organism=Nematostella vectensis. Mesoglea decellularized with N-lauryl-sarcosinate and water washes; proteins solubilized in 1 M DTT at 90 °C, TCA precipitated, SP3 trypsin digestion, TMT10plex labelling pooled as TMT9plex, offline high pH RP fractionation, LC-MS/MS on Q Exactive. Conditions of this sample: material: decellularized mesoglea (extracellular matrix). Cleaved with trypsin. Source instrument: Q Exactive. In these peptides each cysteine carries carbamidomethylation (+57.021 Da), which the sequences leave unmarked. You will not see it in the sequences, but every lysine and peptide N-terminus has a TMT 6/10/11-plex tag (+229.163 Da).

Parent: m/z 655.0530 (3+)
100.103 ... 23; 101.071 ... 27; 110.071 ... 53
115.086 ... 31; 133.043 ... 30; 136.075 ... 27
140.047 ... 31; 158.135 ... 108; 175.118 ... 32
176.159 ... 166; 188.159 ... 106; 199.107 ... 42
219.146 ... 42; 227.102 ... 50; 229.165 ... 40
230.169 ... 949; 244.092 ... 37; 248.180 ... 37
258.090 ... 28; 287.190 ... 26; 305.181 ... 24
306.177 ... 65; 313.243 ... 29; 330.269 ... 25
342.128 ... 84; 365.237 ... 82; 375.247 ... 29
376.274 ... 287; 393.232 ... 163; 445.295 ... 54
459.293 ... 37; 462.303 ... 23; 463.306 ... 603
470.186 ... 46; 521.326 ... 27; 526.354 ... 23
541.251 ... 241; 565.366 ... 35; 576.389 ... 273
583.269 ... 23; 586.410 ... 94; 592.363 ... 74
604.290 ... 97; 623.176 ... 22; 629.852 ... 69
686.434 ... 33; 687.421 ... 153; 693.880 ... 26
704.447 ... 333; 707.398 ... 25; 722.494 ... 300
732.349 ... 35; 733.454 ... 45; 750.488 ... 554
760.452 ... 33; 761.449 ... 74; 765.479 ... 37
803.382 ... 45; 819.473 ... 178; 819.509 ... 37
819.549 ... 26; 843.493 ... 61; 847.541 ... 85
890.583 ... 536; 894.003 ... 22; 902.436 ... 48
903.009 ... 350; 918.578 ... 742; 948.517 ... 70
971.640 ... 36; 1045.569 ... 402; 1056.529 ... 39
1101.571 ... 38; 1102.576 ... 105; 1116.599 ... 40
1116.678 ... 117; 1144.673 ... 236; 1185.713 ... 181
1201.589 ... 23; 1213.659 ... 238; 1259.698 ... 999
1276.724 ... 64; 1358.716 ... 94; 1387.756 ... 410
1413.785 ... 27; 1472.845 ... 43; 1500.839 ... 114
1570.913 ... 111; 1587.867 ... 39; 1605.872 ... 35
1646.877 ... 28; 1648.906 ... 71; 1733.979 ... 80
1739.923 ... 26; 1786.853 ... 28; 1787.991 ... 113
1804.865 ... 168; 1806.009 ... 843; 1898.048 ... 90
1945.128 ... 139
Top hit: YKPAPEDQLSK
Assignment confidence: very high
Not ruled out: -
Modifications: only the fixed ones; Chemical formula: C81[13C]12H150N17[15N]3O25; Calculated monoisotopic mass: 1962.1395 Da; Precursor error: -1.2 ppm; Intensity explained: 64%; Bond coverage: 10 of 10; Protein's organism: Nematostella vectensis
Assignments:
ion	m/z
imm Q	101.071
imm Y	136.075
int PE-CO	199.107
int PE	227.102
whole tag	230.169
int DQ	244.092
int PED	342.128
a1	365.237
y1	376.274
b1	393.232
y2-H2O	445.295
y2	463.306
int PEDQ	470.186
int KPA	526.354
y3	576.389
int PEDQL	583.269
y4-H2O	686.434
y4-NH3	687.421
y4	704.447
a2	722.494
b2	750.488
y5	819.473
a3	819.549
b3	847.541
a4	890.583
b4	918.578
y6	948.517
y7	1045.569
y8	1116.599
a6	1116.678
b6	1144.673
y9	1213.659
b7	1259.698
b8	1387.756
a9	1472.845
b9	1500.839
y10	1570.913
b10	1587.867